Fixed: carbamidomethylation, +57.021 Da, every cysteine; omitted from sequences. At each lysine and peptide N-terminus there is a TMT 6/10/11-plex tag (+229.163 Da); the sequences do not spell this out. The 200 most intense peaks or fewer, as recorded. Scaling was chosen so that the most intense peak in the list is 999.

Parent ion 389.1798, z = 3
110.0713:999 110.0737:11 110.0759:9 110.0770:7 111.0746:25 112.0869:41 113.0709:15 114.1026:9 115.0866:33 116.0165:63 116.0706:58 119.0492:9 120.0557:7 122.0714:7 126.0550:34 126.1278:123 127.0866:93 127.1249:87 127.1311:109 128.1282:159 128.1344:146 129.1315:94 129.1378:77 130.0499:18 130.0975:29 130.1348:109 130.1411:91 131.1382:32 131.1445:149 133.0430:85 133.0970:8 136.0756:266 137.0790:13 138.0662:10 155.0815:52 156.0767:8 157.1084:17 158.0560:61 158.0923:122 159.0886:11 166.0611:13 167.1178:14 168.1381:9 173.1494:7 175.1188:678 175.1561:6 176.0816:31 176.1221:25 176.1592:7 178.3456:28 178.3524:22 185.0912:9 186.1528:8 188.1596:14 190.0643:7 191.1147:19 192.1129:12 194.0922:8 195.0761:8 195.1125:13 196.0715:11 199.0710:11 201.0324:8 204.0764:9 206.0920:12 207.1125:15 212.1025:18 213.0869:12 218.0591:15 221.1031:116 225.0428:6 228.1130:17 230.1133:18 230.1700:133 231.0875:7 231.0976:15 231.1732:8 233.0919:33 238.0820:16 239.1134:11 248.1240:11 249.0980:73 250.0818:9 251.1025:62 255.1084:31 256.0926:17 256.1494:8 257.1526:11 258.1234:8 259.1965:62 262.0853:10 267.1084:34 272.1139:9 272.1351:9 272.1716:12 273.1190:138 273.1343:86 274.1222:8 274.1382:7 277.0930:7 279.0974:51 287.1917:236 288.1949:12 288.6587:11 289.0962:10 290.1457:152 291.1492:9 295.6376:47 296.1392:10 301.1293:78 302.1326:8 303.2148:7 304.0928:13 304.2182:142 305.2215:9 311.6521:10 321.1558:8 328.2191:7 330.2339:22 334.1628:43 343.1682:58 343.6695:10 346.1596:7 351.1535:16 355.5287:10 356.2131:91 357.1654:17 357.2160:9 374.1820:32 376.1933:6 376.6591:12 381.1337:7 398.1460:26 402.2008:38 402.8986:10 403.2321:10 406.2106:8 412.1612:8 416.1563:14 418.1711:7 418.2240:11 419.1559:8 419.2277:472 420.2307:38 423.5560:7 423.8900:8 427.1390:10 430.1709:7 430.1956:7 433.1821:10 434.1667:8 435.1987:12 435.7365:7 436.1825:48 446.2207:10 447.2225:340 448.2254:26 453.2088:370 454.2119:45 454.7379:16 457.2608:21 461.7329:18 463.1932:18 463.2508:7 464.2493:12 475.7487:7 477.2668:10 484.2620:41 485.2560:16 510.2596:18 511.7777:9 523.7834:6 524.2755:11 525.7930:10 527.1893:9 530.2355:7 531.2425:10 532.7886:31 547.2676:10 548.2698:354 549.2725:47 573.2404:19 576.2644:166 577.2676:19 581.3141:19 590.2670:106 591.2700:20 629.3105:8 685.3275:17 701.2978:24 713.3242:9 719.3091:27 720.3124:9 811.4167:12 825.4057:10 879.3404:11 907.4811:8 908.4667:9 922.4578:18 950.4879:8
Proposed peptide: GCEHYDR, firm, 99%
Monoisotopic mass: 1164.5185 Da | Bonds covered: 6 of 6 | Measured neutral mass: 1164.518 Da | Stretches of unproven order: none
Annotation:
175.1188 → y1+
290.1457 → y2+
453.2088 → y3+
590.2670 → y4+
295.6376 → y4++
719.3091 → y5+
879.3404 → y6+
287.1917 → b1+
447.2225 → b2+
576.2644 → b3+
713.3242 → b4+
357.1654 → b4++
157.1084 → y1-H2O+
158.0923 → y1-NH3+
272.1351 → y2-H2O+
273.1190 → y2-NH3+
435.1987 → y3-H2O+
436.1825 → y3-NH3+
573.2404 → y4-NH3+
701.2978 → y5-H2O+
351.1535 → y5-H2O++
259.1965 → a1+
419.2277 → a2+
548.2698 → a3+
685.3275 → a4+
239.1134 → EH-CO internal
249.0980 → EH-H2O internal
251.1025 → YD-CO internal
267.1084 → EH internal
273.1343 → HY-CO internal
279.0974 → YD internal
301.1293 → HY internal
412.1612 → EHY-H2O internal
416.1563 → HYD internal
427.1390 → CEH internal
430.1709 → EHY internal
110.0713 → H immonium
112.0869 → R-NH3 immonium
133.0430 → C(cam) immonium
136.0756 → Y immonium
230.1700 → whole tag
126.1278 → reporter ion
127.1249 → reporter ion
127.1311 → reporter ion
128.1282 → reporter ion
128.1344 → reporter ion
129.1315 → reporter ion
129.1378 → reporter ion
130.1348 → reporter ion
130.1411 → reporter ion
131.1382 → reporter ion
131.1445 → reporter ion
137.0790 → Y immonium isotope
176.1221 → y1+ isotope
231.1732 → whole tag isotope
274.1222 → y2-NH3+ isotope
274.1382 → HY-CO internal isotope
288.1949 → b1+ isotope
291.1492 → y2+ isotope
296.1392 → y4++ isotope
302.1326 → HY internal isotope
420.2307 → a2+ isotope
448.2254 → b2+ isotope
454.2119 → y3+ isotope
549.2725 → a3+ isotope
577.2676 → b3+ isotope
591.2700 → y4+ isotope
720.3124 → y5+ isotope

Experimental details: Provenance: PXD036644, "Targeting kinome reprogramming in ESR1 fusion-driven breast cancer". The study's record names Homo sapiens and Mus musculus. The sample: material: patient-derived xenograft tumor; clinical group: ER-positive breast cancer; fraction: 05. Protease used: trypsin. MS/MS on LTQ Orbitrap, fragmentation by HCD.